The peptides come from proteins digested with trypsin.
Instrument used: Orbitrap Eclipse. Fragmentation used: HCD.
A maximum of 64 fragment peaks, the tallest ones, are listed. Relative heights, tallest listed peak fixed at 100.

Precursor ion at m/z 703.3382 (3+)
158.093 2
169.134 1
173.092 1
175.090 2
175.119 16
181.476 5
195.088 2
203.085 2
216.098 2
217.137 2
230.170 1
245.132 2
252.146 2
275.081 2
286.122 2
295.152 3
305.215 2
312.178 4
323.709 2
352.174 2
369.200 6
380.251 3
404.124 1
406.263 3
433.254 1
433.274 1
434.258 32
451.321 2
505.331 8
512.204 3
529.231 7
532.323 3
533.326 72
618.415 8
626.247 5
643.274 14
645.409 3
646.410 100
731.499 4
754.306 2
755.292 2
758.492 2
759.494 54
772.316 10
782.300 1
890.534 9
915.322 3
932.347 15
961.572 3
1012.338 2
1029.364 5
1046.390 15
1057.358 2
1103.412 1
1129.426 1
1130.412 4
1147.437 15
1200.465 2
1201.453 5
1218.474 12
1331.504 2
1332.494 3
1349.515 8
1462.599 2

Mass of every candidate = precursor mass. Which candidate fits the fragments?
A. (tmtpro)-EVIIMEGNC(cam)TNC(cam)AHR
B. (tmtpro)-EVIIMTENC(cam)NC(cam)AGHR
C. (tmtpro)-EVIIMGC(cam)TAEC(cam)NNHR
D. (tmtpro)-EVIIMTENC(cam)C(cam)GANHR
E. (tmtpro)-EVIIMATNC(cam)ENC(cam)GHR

Best fit: E
b and y ions that find a matching peak: 10 for A, 11 for B, 10 for C, 10 for D and 18 for E.

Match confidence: 99%
Fragment annotation: 158.093 (y1-NH3) | 173.092 (internal-AT) | 175.090 (internal-MA-CO) | 175.119 (y1) | 195.088 (internal-GH) | 203.085 (internal-MA) | 216.098 (internal-TN) | 217.137 (internal-IM-CO) | 245.132 (internal-IM) | 275.081 (internal-NC(cam)) | 295.152 (y2-NH3) | 305.215 (tag ion) | 312.178 (y2) | 352.174 (y3-NH3) | 369.200 (y3) | 404.124 (internal-NC(cam)E) | 406.263 (a1) | 434.258 (b1) | 505.331 (a2) | 512.204 (y4-NH3) | 529.231 (y4) | 533.326 (b2) | 618.415 (a3) | 626.247 (y5-NH3) | 643.274 (y5) | 646.410 (b3) | 731.499 (a4) | 754.306 (y6-H2O) | 755.292 (y6-NH3) | 759.494 (b4) | 772.316 (y6) | 890.534 (b5) | 915.322 (y7-NH3) | 932.347 (y7) | 961.572 (b6) | 1029.364 (y8-NH3) | 1046.390 (y8) | 1129.426 (y9-H2O) | 1130.412 (y9-NH3) | 1147.437 (y9) | 1200.465 (y10-H2O) | 1201.453 (y10-NH3) | 1218.474 (y10) | 1331.504 (y11-H2O) | 1332.494 (y11-NH3) | 1349.515 (y11) | 1462.599 (y12)